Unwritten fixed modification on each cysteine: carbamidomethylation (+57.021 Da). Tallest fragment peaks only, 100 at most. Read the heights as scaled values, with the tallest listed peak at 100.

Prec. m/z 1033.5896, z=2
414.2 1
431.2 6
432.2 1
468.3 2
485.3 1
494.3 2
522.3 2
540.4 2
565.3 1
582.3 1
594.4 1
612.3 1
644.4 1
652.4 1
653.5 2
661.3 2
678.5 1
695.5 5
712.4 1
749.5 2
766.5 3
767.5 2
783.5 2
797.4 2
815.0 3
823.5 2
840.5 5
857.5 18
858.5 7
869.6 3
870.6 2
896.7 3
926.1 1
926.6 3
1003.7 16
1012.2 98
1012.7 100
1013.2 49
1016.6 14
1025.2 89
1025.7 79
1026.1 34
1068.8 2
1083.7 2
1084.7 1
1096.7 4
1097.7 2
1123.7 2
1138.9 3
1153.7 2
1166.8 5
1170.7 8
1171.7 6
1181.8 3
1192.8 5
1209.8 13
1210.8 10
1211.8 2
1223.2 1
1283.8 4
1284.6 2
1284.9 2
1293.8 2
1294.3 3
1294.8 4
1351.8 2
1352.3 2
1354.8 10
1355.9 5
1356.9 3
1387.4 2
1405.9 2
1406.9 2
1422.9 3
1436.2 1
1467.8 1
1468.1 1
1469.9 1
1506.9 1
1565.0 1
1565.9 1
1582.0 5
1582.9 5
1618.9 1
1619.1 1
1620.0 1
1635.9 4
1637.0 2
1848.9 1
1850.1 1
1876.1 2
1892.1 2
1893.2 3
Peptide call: [+43.0058]-ATIRNLALSLLPVTENAAR
Reliability: 80%
Observed mass: 2065.165 Da
Peak labels:
y8 857.5
b11 1209.8
b11 isotope 1210.8
y13 1354.8
y11 1170.7
y8 isotope 858.5
y4 431.2
y11 isotope 1171.7
y15 1582.0
y15 isotope 1582.9
b6-NH3 695.5
b11-NH3 1192.8
y13 isotope 1355.9
y8-NH3 840.5
b10 1096.7
y12 1283.8
b15 1635.9
a11 1181.8
b7-NH3 766.5
y16 2+ 869.6
b8 896.7
y10 1083.7
b13 1405.9
b4-NH3 468.3
b15 isotope 1637.0
b7 783.5
y11-NH3 1153.7
b10 isotope 1097.7
y12 isotope 1284.6
y6 661.3
b7-NH3 isotope 767.5
b13 isotope 1406.9
y4 isotope 432.2
y10 isotope 1084.7

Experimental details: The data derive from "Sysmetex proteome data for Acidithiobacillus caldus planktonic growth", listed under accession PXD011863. Sample: Acidithiobacillus caldus. Experimental condition: material: planktonic cells. Proteolytic enzyme: trypsin. For these measurements the instrument was LTQ Orbitrap Elite. Fragment masses are of low resolution, good to about 0.5 m/z.